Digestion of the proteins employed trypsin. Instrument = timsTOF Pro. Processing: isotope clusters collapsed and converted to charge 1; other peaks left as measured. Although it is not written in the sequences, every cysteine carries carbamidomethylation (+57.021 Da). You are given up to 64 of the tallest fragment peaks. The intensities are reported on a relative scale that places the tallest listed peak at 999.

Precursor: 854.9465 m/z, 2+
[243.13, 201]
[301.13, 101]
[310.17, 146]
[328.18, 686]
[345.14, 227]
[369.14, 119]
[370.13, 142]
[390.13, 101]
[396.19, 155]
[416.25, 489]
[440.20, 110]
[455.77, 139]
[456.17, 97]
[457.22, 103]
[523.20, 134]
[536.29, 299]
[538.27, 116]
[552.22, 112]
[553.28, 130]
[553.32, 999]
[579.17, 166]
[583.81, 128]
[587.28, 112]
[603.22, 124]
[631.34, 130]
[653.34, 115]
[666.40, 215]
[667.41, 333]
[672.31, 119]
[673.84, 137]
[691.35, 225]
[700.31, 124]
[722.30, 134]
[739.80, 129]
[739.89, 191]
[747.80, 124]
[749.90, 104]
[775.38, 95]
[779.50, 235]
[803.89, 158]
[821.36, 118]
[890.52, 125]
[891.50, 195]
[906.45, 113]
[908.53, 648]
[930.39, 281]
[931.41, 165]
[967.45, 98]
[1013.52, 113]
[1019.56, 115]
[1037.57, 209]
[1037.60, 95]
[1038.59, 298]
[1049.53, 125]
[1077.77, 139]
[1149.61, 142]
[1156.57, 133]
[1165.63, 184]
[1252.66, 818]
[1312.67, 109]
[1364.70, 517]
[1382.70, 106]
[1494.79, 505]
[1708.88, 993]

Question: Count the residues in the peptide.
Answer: The peptide is 14 residues long.

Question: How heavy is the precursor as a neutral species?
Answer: Evaluating 2 × (m/z − 1.00728) gives 1707.878 Da.

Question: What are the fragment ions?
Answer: y4 (553.32), precursor (1708.88), y10 (1252.66), b3 (328.18), y7 (908.53), y11-NH3 (1364.70), y12 (1494.79), y3 (416.25), y4-NH3 (536.29), b8 (930.39), internal-ESQ (345.14), y11++ (691.35), y5 (666.40), y8 (1037.57), internal-IE (243.13), y7-NH3 (891.50), y9 (1165.63), b3-H2O (310.17), b10 (1156.57), y7-H2O (890.52), y8-H2O (1019.56)

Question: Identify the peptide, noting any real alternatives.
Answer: DVIESQEELIHQLR, probability 0.99

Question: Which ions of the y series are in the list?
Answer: y3, y4, y5, y7, y8, y9, y10, y11 and y12.

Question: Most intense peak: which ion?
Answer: Identity of m/z 553.32: y4 - the last 4 residues (HQLR), charge 1+.

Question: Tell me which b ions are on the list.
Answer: b3, b8 and b10.